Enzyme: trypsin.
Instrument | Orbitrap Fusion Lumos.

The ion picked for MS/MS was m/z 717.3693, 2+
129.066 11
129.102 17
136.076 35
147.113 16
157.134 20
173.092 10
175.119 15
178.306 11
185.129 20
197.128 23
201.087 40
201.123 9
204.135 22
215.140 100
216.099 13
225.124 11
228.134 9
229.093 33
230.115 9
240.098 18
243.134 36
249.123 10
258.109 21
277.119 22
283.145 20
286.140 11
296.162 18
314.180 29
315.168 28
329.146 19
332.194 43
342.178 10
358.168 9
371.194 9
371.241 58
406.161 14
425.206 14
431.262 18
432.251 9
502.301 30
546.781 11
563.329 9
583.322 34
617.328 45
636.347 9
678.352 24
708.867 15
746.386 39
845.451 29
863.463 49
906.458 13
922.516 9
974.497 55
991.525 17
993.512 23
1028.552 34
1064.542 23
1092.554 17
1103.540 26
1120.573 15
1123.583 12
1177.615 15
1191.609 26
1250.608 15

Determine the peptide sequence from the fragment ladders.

The 2+ precursor ion, m/z 717.3693, has neutral mass 1432.724 Da.

The y ladder begins at 19.018 (water plus a proton) and is read from the C-terminus:
y1 147.113: +128.095 = K
y2 204.135: +57.022 = G
y3 332.194: +128.059 = Q
y4 431.262: +99.068 = V
y5 502.301: +71.039 = A
y6 617.328: +115.027 = D
y8 863.463: +246.135 = a gap that fits F + V (order open)
y9 991.525: +128.062 = Q
y10 1120.573: +129.048 = E
y11 1191.609: +71.036 = A
The whole peptide (MH+) lies 242.12 above the last y ion, matching a gap that fits E + L/I, or K + N (order open)

What the steps support is [242.12 Da]AEQ[246.135 Da]DAVQGK; they leave the rest open.

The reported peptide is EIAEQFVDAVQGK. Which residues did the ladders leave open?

The gap of 242.12 is EI, calculated 242.127.
The gap of 246.135 is FV, calculated 246.137.
The whole peptide comes to 1432.720 Da, against 1432.724 measured.

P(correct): 0.99
Fragment matches: 129.102 = y1-H2O, 147.113 = y1, 157.134 = int(IA-CO), 173.092 = int(AE-CO), 185.129 = int(IA), 201.087 = int(AE), 204.135 = y2, 215.140 = a2, 225.124 = b2-H2O, 228.134 = int(VQ), 230.115 = int(EQ-CO), 240.098 = int(EQ-H2O), 243.134 = b2, 258.109 = int(EQ), 286.140 = int(VDA), 296.162 = b3-H2O, 315.168 = y3-NH3, 329.146 = int(AEQ), 332.194 = y3, 425.206 = b4-H2O, 431.262 = y4, 502.301 = y5, 617.328 = y6, 708.867 = p-NH3++, 845.451 = y8-H2O, 863.463 = y8, 974.497 = y9-NH3, 991.525 = y9, 1103.540 = y10-NH3, 1120.573 = y10, 1191.609 = y11